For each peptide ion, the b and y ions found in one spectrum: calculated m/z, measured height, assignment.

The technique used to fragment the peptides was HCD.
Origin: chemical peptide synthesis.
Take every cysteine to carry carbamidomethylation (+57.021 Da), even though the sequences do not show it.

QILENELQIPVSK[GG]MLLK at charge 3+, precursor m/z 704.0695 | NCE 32
(147.113,70) [y1],(242.150,120) [b2],(260.197,30) [y2],(355.234,30) [b3],(417.249,20) [y6^2],(504.321,30) [y4],(515.310,380) [y8^2],(598.320,40) [b5],(727.362,230) [b6],(746.459,30) [y5],
(833.491,170) [y6],(840.446,100) [b7],(932.560,80) [y7],(968.505,100) [b8],(1029.613,1000) [y8],(1142.697,70) [y9],(1270.755,40) [y10]

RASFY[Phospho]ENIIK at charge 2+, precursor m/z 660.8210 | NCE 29
(147.113,670) [y1],(228.146,200) [b2],(260.197,570) [y2],(315.178,30) [b3],(373.281,40) [y3],(417.663,30) [b6^2],(462.246,50) [b4],(474.684,230) [b7^2],(487.324,100) [y4],(531.226,120) [b8^2],
(705.276,60) [b5],(834.318,260) [b6],(948.361,820) [b7],(1006.465,30) [y7],(1061.445,1000) [b8],(1093.497,220) [y8],(1174.529,610) [b9]

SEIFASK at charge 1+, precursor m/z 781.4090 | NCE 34
(147.113,140) [y1],(217.082,960) [b2],(234.145,530) [y2],(305.182,580) [y3],(330.166,1000) [b3],(452.250,610) [y4],(477.234,220) [b4],(548.271,100) [b5],(565.334,230) [y5],(635.304,20) [b6],
(694.377,20) [y6]

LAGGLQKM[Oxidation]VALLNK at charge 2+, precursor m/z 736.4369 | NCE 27
(147.113,420) [y1],(185.128,60) [b2],(242.150,80) [b3],(261.156,1000) [y2],(299.171,110) [b4],(374.240,590) [y3],(487.324,140) [y4],(493.279,320) [b10^2],(540.314,80) [b6],(549.821,320) [b11^2],
(558.361,140) [y5],(644.376,790) [y12^2],(679.895,340) [y13^2],(804.465,70) [y7],(914.513,280) [b9],(932.560,240) [y8],(985.550,560) [b10],(1060.618,140) [y9],(1098.634,530) [b11],(1211.718,400) [b12],
(1325.761,90) [b13]

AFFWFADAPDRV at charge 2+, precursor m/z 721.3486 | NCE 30
(118.086,30) [y1],(219.113,440) [b2],(274.187,110) [y2],(366.181,340) [b3],(486.267,270) [y4],(552.261,170) [b4],(557.304,510) [y5],(672.331,290) [y6],(699.329,80) [b5],(743.368,600) [y7],
(890.437,1000) [y8],(1076.516,380) [y9],(1223.584,160) [y10]

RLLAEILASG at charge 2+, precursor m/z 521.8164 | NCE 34
(163.071,430) [y2],(234.108,80) [y3],(292.182,10) [b5^2],(348.724,40) [b6^2],(383.277,20) [b3],(405.266,50) [b7^2],(454.314,30) [b4],(583.356,550) [b5],(696.440,1000) [b6],(773.440,10) [y8],
(809.524,560) [b7],(880.561,340) [b8]

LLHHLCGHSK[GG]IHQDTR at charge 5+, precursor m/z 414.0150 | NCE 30
(175.119,120) [y1],(227.175,30) [b2],(251.150,530) [b4^2],(276.167,1000) [y2],(328.659,100) [y5^2],(364.234,50) [b3],(385.201,60) [y6^2],(391.194,160) [y3],(412.546,70) [y9^3],(484.748,60) [b8^2],
(519.252,290) [y4],(522.592,190) [y12^3],(528.264,230) [b9^2],(549.786,210) [y8^2],(568.278,620) [y13^3],(613.964,80) [y14^3],(618.316,50) [y9^2],(646.826,130) [y10^2],(656.311,240) [y5],(726.842,190) [y11^2],
(769.395,90) [y6],(783.384,160) [y12^2],(1055.520,70) [b9]

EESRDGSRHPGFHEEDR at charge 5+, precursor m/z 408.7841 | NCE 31
(175.119,570) [y1],(290.146,430) [y2],(329.482,620) [y8^3],(343.149,700) [y5^2],(416.683,130) [y6^2],(419.188,490) [y3],(445.194,510) [y7^2],(456.213,40) [y11^3],(475.220,190) [y12^3],(493.720,440) [y8^2],
(498.227,40) [b13^3],(502.226,110) [b4],(513.563,90) [y13^3],(548.231,1000) [y4],(604.774,70) [b11^2],(685.290,300) [y5],(712.327,60) [y12^2],(832.358,60) [y6],(889.380,120) [y7],(986.433,20) [y8]

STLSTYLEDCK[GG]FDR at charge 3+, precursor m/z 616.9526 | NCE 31
(175.119,250) [y1],(189.087,700) [b2],(219.111,20) [y3^2],(290.146,180) [y2],(302.171,90) [b3],(340.180,20) [y4^2],(389.203,50) [b4],(420.195,90) [y5^2],(437.214,360) [y3],(477.709,120) [y6^2],
(542.230,110) [y7^2],(598.772,400) [y8^2],(653.314,10) [b6],(679.352,210) [y4],(680.304,460) [y9^2],(730.827,270) [y10^2],(774.343,430) [y11^2],(830.885,180) [y12^2],(839.383,350) [y5],(954.410,670) [y6],
(1083.452,1000) [y7],(1196.536,540) [y8],(1359.600,130) [y9],(1460.647,20) [y10],(1547.679,10) [y11]

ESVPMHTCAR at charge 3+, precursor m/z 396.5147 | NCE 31
(175.119,80) [y1],(217.082,40) [b2],(246.156,60) [y2],(254.121,50) [y4^2],(322.650,820) [y5^2],(388.171,390) [y6^2],(406.187,200) [y3],(436.697,1000) [y7^2],(486.231,50) [y8^2],(507.234,660) [y4],
(644.293,780) [y5],(775.334,290) [y6],(872.387,90) [y7]

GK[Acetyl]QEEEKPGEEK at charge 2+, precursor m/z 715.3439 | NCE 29
(147.113,90) [y1],(228.134,300) [b2],(276.155,120) [y2],(356.193,380) [b3],(462.219,70) [y4],(485.235,140) [b4],(559.272,1000) [y5],(601.780,210) [y10^2],(614.278,70) [b5],(642.291,80) [b11^2],
(687.367,300) [y6],(743.321,140) [b6],(816.410,280) [y7],(871.416,240) [b7],(945.452,360) [y8],(1074.495,390) [y9],(1154.532,270) [b10],(1283.575,120) [b11]

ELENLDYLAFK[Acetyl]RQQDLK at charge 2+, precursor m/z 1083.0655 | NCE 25
(147.113,50) [y1],(260.197,1000) [y2],(375.224,140) [y3],(599.304,80) [b5],(631.341,60) [y5],(714.330,210) [b6],(726.404,390) [y11^2],(787.442,210) [y6],(840.459,70) [y13^2],(877.394,50) [b7],
(897.481,340) [y14^2],(953.471,260) [b15^2],(957.548,180) [y7],(962.002,150) [y15^2],(990.478,80) [b8],(1010.013,200) [b16^2],(1018.544,150) [y16^2],(1061.515,240) [b9],(1104.616,340) [y8],(1175.653,410) [y9],
(1288.737,170) [y10],(1378.689,50) [b11],(1451.801,330) [y11],(1534.790,60) [b12],(1566.828,150) [y12],(1905.934,470) [b15]